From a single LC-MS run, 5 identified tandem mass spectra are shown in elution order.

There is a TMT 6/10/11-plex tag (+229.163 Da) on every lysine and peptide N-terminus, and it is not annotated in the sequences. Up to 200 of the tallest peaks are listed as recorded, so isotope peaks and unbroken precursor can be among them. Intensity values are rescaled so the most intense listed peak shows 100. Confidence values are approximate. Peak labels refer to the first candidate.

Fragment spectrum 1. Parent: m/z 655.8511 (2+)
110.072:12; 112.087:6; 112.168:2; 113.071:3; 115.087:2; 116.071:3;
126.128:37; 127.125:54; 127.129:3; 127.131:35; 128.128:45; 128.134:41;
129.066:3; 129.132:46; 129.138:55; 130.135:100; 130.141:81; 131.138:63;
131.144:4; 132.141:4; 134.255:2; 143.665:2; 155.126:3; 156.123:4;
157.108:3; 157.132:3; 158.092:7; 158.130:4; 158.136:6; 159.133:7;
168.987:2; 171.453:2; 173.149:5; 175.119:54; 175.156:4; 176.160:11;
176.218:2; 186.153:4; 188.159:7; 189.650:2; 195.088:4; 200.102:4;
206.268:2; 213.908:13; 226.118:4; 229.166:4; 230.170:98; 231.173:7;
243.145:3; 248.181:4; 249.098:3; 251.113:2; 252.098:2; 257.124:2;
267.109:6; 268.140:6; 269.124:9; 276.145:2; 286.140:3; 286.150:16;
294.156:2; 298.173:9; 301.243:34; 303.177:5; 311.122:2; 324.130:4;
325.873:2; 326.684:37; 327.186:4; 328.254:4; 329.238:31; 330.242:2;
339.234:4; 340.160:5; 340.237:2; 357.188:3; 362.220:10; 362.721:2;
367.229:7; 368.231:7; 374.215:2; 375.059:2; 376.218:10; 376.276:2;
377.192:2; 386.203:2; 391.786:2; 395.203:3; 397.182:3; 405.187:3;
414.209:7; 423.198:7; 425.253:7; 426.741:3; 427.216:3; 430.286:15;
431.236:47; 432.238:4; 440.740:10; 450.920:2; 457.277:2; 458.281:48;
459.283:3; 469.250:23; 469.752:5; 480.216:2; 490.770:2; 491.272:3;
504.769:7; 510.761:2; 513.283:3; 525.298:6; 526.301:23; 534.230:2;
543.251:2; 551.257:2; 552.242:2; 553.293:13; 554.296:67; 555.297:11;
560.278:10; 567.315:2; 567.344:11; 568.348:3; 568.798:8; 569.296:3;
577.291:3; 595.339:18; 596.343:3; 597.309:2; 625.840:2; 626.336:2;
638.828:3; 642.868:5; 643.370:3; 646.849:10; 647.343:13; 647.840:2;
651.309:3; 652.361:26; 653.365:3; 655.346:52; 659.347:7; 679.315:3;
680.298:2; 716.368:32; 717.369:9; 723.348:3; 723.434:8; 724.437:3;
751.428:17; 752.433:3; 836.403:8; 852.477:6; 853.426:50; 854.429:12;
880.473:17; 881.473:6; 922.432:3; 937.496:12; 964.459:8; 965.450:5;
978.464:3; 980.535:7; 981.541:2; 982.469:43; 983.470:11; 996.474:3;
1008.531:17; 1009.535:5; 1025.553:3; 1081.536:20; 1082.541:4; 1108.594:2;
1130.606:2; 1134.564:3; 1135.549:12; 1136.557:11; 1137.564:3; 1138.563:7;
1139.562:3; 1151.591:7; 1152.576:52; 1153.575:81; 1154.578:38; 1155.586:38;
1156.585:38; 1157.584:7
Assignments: 175.119 y1 +R; 303.177 y2 +Q; 374.215 y3 +A; 431.236 y4 +G; 560.278 y5 +E; 659.347 y6 +V; 716.368 y7 +G; 853.426 y8 +H; 427.216 y8^2+; 982.469 y9 +E; 329.238 b1 +V; 458.281 b2 +E; 595.339 b3 +H; 652.361 b4 +G; 751.428 b5 +V; 376.218 b5^2+; 880.473 b6 +E; 440.740 b6^2+; 937.496 b7 +G; 469.250 b7^2+; 1008.531 b8 +A; 504.769 b8^2+; 568.798 b9^2+ +Q; 157.108 y1-18; 158.092 y1-17; 286.150 y2-17; 357.188 y3-17; 414.209 y4-17; 543.251 y5-17; 836.403 y8-17; 964.459 y9-18; 965.450 y9-17; 301.243 a1; 430.286 a2; 567.344 a3; 723.434 a5; 852.477 a6; 980.535 a8; 646.849 precursor-18^2+; 647.343 precursor-17^2+; 129.066 int(GA); 195.088 int(HG); 200.102 int(AQ); 249.098 int(EH-18); 257.124 int(GAQ); 267.109 int(EH); 286.140 int(GVE); 294.156 int(HGV); 324.130 int(EHG); 423.198 int(EHGV); 110.072 H immonium; 112.087 R-17 immonium; 230.170 intact tag; 126.128 reporter; 127.125 reporter; 127.129 reporter; 127.131 reporter; 128.128 reporter; 128.134 reporter; 129.132 reporter; 129.138 reporter; 130.135 reporter; 130.141 reporter; 131.138 reporter; 131.144 reporter; 132.141 reporter iso1; 231.173 intact tag iso1; 330.242 b1 iso1; 432.238 y4 iso1; 459.283 b2 iso1; 469.752 b7^2+ iso1; 568.348 a3 iso1; 569.296 b9^2+ iso1; 596.343 b3 iso1; 647.840 precursor-17^2+ iso1; 653.365 b4 iso1; 717.369 y7 iso1; 724.437 a5 iso1; 752.433 b5 iso1; 854.429 y8 iso1; 881.473 b6 iso1; 981.541 a8 iso1; 983.470 y9 iso1; 1009.535 b8 iso1
Rank 1: VEHGVEGAQR [confident, 99%]
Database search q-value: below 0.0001
Protein match: Junctophilin (JPH2, F6YGX0)
Species: Equus caballus

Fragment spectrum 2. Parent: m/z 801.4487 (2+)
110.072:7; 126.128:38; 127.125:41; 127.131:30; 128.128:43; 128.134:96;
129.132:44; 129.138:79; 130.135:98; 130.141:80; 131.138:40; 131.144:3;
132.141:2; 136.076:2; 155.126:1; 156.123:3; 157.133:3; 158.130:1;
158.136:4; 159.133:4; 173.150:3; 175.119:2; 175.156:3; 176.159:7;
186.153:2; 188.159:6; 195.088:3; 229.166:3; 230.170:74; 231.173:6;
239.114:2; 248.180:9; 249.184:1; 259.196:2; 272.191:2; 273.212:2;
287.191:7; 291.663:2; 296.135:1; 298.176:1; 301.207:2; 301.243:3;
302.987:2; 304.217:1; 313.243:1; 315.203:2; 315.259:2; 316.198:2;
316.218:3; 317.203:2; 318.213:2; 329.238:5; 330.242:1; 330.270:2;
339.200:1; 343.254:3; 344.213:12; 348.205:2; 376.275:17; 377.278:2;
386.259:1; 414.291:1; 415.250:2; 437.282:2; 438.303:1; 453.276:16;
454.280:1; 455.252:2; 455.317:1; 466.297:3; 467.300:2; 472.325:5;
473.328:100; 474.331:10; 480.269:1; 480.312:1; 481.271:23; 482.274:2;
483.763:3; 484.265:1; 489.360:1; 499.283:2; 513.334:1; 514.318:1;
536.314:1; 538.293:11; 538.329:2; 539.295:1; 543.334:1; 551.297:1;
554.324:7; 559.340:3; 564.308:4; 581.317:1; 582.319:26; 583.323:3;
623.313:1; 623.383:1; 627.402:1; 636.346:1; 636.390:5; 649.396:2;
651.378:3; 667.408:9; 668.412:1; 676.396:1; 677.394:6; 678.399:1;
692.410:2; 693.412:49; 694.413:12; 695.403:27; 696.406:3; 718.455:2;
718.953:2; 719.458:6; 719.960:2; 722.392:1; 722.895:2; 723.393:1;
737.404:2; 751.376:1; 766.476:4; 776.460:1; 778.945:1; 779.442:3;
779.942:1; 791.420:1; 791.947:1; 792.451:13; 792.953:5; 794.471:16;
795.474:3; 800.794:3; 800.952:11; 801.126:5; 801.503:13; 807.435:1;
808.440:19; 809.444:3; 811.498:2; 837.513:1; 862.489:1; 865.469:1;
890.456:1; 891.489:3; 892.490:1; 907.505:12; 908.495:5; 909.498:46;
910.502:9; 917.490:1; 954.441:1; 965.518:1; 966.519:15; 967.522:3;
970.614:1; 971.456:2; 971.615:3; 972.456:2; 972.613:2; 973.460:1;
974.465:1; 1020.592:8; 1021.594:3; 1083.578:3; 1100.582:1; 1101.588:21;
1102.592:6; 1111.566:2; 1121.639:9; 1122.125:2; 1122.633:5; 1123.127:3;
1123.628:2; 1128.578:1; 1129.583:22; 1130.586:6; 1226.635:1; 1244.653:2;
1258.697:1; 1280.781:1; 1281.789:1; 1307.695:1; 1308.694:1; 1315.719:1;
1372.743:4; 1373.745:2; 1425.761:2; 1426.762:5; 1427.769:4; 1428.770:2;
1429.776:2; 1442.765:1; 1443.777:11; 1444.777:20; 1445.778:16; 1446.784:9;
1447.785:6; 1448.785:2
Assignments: 376.275 y1 +K; 473.328 y2 +P; 636.390 y3 +Y; 693.412 y4 +G; 808.440 y5 +D; 907.505 y6 +V; 1020.592 y7 +L; 1121.639 y8 +T; 1258.697 y9 +H; 1315.719 y10 +G; 287.191 b1 +G; 344.213 b2 +G; 481.271 b3 +H; 582.319 b4 +T; 695.403 b5 +L; 348.205 b5^2+; 794.471 b6 +V; 909.498 b7 +D; 455.252 b7^2+; 966.519 b8 +G; 483.763 b8^2+; 1129.583 b9 +Y; 1226.635 b10 +P; 455.317 y2-18; 791.420 y5-17; 564.308 b4-18; 677.394 b5-18; 339.200 b5-18^2+; 776.460 b6-18; 891.489 b7-18; 1111.566 b9-18; 259.196 a1; 316.218 a2; 453.276 a3; 554.324 a4; 667.408 a5; 766.476 a6; 1101.588 a9; 792.451 precursor-18^2+; 195.088 int(GH); 239.114 int(HT); 296.135 int(GHT); 110.072 H immonium; 136.076 Y immonium; 230.170 intact tag; 126.128 reporter; 127.125 reporter; 127.131 reporter; 128.128 reporter; 128.134 reporter; 129.132 reporter; 129.138 reporter; 130.135 reporter; 130.141 reporter; 131.138 reporter; 131.144 reporter; 132.141 reporter iso1; 231.173 intact tag iso1; 377.278 y1 iso1; 454.280 a3 iso1; 474.331 y2 iso1; 482.274 b3 iso1; 484.265 b8^2+ iso1; 583.323 b4 iso1; 668.412 a5 iso1; 678.399 b5-18 iso1; 694.413 y4 iso1; 696.406 b5 iso1; 792.953 precursor-18^2+ iso1; 795.474 b6 iso1; 809.444 y5 iso1; 892.490 b7-18 iso1; 910.502 b7 iso1; 967.522 b8 iso1; 1021.594 y7 iso1; 1102.592 a9 iso1; 1122.633 y8 iso1; 1123.628 y8 iso2; 1130.586 b9 iso1
Rank 1: GGHTLVDGYPK [confident, 99%]
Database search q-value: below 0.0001
Protein match: Hemopexin (HPX, F6X1I8)
Species: Equus caballus

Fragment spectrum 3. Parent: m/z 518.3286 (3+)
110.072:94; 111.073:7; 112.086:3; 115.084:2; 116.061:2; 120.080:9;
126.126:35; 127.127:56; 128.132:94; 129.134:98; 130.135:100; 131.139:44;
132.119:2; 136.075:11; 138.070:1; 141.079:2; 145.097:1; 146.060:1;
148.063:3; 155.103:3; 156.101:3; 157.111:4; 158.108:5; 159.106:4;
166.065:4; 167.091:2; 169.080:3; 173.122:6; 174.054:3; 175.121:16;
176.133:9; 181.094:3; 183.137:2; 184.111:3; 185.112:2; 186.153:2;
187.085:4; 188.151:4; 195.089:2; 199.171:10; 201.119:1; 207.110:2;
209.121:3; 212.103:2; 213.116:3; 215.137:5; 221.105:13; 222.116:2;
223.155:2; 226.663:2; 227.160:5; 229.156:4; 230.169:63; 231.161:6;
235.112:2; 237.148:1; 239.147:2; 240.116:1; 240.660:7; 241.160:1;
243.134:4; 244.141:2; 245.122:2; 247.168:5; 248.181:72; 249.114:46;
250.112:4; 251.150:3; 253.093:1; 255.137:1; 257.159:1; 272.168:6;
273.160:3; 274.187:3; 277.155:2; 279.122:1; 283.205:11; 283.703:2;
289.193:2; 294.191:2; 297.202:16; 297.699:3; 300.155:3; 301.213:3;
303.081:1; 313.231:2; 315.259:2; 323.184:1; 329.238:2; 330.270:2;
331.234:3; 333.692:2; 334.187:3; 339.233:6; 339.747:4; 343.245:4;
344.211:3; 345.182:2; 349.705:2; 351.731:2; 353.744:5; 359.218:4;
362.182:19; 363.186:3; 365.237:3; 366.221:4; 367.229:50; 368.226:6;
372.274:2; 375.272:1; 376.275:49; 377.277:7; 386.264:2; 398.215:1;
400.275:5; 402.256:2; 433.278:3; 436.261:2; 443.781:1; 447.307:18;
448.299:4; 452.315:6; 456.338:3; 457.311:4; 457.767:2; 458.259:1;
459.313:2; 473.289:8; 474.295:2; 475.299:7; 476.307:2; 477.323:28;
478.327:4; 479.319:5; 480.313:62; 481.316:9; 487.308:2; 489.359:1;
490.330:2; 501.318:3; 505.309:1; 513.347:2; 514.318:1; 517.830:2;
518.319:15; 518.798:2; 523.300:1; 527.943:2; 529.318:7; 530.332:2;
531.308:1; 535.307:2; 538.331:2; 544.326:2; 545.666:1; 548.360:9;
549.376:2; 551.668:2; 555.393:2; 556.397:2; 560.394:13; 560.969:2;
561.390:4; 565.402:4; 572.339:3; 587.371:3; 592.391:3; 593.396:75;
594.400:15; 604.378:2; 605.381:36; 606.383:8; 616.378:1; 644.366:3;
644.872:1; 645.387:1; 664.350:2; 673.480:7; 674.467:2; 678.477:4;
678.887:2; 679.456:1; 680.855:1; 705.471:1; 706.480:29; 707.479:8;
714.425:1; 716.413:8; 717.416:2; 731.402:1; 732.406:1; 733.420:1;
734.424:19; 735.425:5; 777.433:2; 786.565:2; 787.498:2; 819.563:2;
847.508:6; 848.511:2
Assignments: 376.275 y1 +K; 477.323 y2 +T; 548.360 y3 +A; 605.381 y4 +G; 734.424 y5 +E; 847.508 y6 +I; 367.229 b1 +H; 480.313 b2 +I; 240.660 b2^2+; 593.396 b3 +L; 297.202 b3^2+; 706.480 b4 +I; 353.744 b4^2+; 819.563 b5 +I; 459.313 y2-18; 587.371 y4-18; 294.191 y4-18^2+; 716.413 y5-18; 339.233 a1; 452.315 a2; 565.402 a3; 215.137 int(IE-28); 243.134 int(IE); 300.155 int(IEG); 110.072 H immonium; 230.169 intact tag; 126.126 reporter; 127.127 reporter; 128.132 reporter; 129.134 reporter; 130.135 reporter; 131.139 reporter; 241.160 b2^2+ iso1; 377.277 y1 iso1; 478.327 y2 iso1; 481.316 b2 iso1; 594.400 b3 iso1; 606.383 y4 iso1; 707.479 b4 iso1; 717.416 y5-18 iso1; 735.425 y5 iso1; 848.511 y6 iso1
Rank 1: HILIIEGATK [confident, 99%]
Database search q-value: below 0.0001
Protein match: Myosin-binding protein C, slow-type (MYBPC1, A0A3Q2L3W6)
Species: Equus caballus

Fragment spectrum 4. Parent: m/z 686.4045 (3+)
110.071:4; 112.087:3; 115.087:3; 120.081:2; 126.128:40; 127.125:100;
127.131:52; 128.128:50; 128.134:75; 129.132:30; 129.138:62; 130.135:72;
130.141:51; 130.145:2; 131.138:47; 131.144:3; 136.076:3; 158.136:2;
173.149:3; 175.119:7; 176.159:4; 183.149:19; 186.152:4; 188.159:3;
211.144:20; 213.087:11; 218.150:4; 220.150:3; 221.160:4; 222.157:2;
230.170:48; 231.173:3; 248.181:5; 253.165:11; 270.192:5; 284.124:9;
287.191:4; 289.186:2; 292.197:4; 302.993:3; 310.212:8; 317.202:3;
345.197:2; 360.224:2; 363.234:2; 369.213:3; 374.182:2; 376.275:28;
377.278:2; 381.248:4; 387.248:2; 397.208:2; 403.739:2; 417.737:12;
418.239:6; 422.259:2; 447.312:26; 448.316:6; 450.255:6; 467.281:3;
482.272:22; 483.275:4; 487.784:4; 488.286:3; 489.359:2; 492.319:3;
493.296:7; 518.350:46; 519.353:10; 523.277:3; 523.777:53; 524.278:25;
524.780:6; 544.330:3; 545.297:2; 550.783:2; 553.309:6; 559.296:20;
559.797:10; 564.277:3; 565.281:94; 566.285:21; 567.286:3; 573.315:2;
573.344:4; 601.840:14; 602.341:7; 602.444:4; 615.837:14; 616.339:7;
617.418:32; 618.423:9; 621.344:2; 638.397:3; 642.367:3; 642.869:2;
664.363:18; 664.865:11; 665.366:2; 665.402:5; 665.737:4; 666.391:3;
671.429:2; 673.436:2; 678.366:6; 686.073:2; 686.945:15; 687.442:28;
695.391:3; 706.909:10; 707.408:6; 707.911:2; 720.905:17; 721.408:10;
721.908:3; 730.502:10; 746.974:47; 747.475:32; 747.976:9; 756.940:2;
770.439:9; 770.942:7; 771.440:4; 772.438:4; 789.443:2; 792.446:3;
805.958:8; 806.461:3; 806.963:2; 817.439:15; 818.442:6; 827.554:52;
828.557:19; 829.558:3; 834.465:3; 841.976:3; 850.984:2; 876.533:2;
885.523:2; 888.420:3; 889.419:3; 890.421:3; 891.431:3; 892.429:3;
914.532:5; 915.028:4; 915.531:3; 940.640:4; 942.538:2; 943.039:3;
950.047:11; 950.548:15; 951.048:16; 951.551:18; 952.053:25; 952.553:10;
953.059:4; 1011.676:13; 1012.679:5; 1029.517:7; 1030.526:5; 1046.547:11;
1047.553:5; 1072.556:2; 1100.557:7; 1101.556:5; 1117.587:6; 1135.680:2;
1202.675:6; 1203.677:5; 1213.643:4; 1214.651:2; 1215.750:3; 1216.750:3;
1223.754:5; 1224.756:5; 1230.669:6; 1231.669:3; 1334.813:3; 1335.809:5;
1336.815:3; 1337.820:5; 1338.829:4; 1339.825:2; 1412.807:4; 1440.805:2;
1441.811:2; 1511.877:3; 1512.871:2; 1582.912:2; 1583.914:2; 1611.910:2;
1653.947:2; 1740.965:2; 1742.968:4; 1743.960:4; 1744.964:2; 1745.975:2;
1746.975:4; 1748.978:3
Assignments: 376.275 y1 +K; 447.312 y2 +A; 518.350 y3 +A; 617.418 y4 +V; 730.502 y5 +I; 827.554 y6 +P; 940.640 y7 +I; 1011.676 y8 +A; 1223.754 y10 +PD; 746.974 y12^2+ +LR; 287.191 b1 +G; 450.255 b2 +Y; 565.281 b3 +D; 678.366 b4 +L; 834.465 b5 +R; 417.737 b5^2+; 1046.547 b7 +PD; 523.777 b7^2+; 1117.587 b8 +A; 559.296 b8^2+; 1230.669 b9 +I; 615.837 b9^2+; 664.363 b10^2+ +P; 1440.805 b11 +I; 720.905 b11^2+; 770.439 b12^2+ +V; 805.958 b13^2+ +A; 817.439 b5-17; 1029.517 b7-17; 1100.557 b8-17; 550.783 b8-17^2+; 1213.643 b9-17; 422.259 a2; 1202.675 a9; 1412.807 a11; 183.149 int(IP-28); 211.144 int(IP); 213.087 int(PD); 270.192 int(LR); 284.124 int(PDA); 310.212 int(PIV); 381.248 int(PIVA); 397.208 int(PDAI); 482.272 int(DLRP); 112.087 R-17 immonium; 136.076 Y immonium; 230.170 intact tag; 126.128 reporter; 127.125 reporter; 127.131 reporter; 128.128 reporter; 128.134 reporter; 129.132 reporter; 129.138 reporter; 130.135 reporter; 130.141 reporter; 130.145 reporter; 131.138 reporter; 131.144 reporter; 231.173 intact tag iso1; 377.278 y1 iso1; 418.239 b5^2+ iso1; 448.316 y2 iso1; 483.275 int(DLRP) iso1; 519.353 y3 iso1; 524.278 b7^2+ iso1; 524.780 b7^2+ iso2; 559.797 b8^2+ iso1; 566.285 b3 iso1; 567.286 b3 iso2; 616.339 b9^2+ iso1; 618.423 y4 iso1; 664.865 b10^2+ iso1; 665.366 b10^2+ iso2; 721.408 b11^2+ iso1; 721.908 b11^2+ iso2; 747.475 y12^2+ iso1; 747.976 y12^2+ iso2; 770.942 b12^2+ iso1; 771.440 b12^2+ iso2; 806.461 b13^2+ iso1; 806.963 b13^2+ iso2; 818.442 b5-17 iso1; 828.557 y6 iso1; 829.558 y6 iso2; 1012.679 y8 iso1; 1030.526 b7-17 iso1; 1047.553 b7 iso1; 1101.556 b8-17 iso1; 1203.677 a9 iso1; 1214.651 b9-17 iso1; 1224.756 y10 iso1; 1231.669 b9 iso1; 1441.811 b11 iso1
Rank 1: GYDLRPDAIPIVAAK [confident, 99%]
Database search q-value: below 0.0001
Protein match: Nebulin (NEB, F6U1P4)
Species: Equus caballus

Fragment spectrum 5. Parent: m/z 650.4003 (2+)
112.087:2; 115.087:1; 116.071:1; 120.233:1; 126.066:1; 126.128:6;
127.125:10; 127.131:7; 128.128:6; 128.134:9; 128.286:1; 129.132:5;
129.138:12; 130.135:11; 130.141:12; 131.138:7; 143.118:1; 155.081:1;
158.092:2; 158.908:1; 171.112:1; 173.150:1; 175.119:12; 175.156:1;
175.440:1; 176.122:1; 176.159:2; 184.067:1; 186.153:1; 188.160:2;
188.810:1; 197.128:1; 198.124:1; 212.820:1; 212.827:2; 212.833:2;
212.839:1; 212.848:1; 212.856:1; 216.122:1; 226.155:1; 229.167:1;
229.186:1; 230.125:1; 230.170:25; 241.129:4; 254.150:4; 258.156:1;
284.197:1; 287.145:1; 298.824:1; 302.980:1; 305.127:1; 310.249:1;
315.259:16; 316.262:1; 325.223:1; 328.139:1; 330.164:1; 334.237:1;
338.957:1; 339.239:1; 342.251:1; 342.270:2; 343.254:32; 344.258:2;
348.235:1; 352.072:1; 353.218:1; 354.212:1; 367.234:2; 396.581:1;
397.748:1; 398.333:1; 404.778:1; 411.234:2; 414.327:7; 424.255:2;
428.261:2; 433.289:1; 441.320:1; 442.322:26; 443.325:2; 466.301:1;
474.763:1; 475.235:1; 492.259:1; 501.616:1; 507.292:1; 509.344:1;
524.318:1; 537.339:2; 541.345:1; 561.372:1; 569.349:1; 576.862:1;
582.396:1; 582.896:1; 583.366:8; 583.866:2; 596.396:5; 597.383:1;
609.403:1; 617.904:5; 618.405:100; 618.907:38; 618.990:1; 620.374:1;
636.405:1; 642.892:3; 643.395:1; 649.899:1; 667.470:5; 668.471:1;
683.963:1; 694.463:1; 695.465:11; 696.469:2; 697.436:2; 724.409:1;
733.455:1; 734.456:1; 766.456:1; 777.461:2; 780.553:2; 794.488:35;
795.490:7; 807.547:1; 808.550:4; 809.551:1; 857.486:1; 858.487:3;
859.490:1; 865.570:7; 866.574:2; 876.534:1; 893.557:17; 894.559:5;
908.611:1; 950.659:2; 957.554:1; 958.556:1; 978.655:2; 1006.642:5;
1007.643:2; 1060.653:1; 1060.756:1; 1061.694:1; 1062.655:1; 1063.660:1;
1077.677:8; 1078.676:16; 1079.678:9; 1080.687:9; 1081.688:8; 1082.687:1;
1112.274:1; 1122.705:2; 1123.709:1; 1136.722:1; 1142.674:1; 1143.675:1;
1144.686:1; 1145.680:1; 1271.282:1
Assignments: 175.119 y1 +R; 492.259 y4 +GLM[Oxidation]; 858.487 y8; 957.554 y9 +V; 343.254 b1 +I; 442.322 b2 +V; 596.396 b4 +PG; 695.465 b5 +V; 808.550 b6 +I; 865.570 b7 +G; 978.655 b8 +L; 158.092 y1-17; 258.156 y2-64; 305.127 y2-17; 428.261 y4-64; 475.235 y4-17; 541.345 y5-64; 697.436 y7-64; 794.488 y8-64; 893.557 y9-64; 1061.694 b9-64; 315.259 a1; 414.327 a2; 667.470 a5; 780.553 a6; 950.659 a8; 618.405 precursor-64^2+; 254.150 int(VPG); 284.197 int(IGL); 353.218 int(VPGV); 367.234 int(PGVI); 424.255 int(PGVIG); 537.339 int(PGVIGL); 112.087 R-17 immonium; 230.170 intact tag; 126.128 reporter; 127.125 reporter; 127.131 reporter; 128.128 reporter; 128.134 reporter; 129.132 reporter; 129.138 reporter; 130.135 reporter; 130.141 reporter; 131.138 reporter; 176.122 y1 iso1; 316.262 a1 iso1; 344.258 b1 iso1; 443.325 b2 iso1; 618.907 precursor-64^2+ iso1; 668.471 a5 iso1; 696.469 b5 iso1; 795.490 y8-64 iso1; 809.551 b6 iso1; 859.490 y8 iso1; 866.574 b7 iso1; 894.559 y9-64 iso1; 958.556 y9 iso1
Rank 1: IVPGVIGLM[Oxidation]R [confident, 99%]
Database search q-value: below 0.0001
Protein match: Titin (TTN, A0A5F5PKC5)
Species: Equus caballus

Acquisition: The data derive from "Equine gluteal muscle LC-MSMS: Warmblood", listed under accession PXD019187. The specimen is from Equus caballus. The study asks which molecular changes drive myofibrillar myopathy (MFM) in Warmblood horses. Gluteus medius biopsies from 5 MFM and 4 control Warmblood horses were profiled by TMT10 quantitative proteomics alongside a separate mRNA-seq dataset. Recorded for this sample: strain: Warmblood; material: gluteus medius muscle; mixed groups: myofibrillar myopathy and control horses in one TMT10 set; extract: RIPA buffer protein extract, tryptic peptides. The digesting enzyme was trypsin. MS instrument: Q Exactive HF.